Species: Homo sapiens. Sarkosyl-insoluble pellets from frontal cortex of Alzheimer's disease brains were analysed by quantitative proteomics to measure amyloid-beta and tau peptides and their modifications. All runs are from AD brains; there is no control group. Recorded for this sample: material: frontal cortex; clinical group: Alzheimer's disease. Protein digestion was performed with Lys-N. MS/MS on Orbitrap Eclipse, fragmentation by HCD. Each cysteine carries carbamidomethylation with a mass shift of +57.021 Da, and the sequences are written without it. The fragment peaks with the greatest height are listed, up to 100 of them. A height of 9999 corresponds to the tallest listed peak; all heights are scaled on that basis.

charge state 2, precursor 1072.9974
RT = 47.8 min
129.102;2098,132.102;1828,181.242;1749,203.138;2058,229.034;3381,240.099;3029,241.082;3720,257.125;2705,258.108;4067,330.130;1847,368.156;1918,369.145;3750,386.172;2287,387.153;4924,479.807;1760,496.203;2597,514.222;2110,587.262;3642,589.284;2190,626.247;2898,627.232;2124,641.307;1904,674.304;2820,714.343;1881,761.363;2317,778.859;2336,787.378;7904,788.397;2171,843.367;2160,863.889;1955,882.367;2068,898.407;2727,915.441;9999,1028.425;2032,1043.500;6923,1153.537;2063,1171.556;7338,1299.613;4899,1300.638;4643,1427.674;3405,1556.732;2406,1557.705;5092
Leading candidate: KEAEESLQQQQQEQEEAL (confident)
Molecular formula: C87H141N25O38; Precursor error: -3.1 ppm; From protein: GRIP1-associated protein 1 (GRIPAP1, Q4V328); Protein positions: 530-547; Measured neutral mass: 2143.980 Da; Order taken from the database: K1-E5, Q14-E16
Ion assignments:
132.102 y1
203.138 y2
589.284 y5
587.262 b5
674.304 b6
787.378 b7
915.441 b8
1043.500 b9
1171.556 b10
1299.613 b11
1427.674 b12
714.343 b12 2+
1556.732 b13
778.859 b13 2+
898.407 b8-NH3
1153.537 b10-H2O
641.307 b11-H2O 2+
240.099 internal-QE-H2O
257.125 internal-QQ
258.108 internal-QE
330.130 internal-EAE
387.153 internal-EQE
514.222 internal-QQQE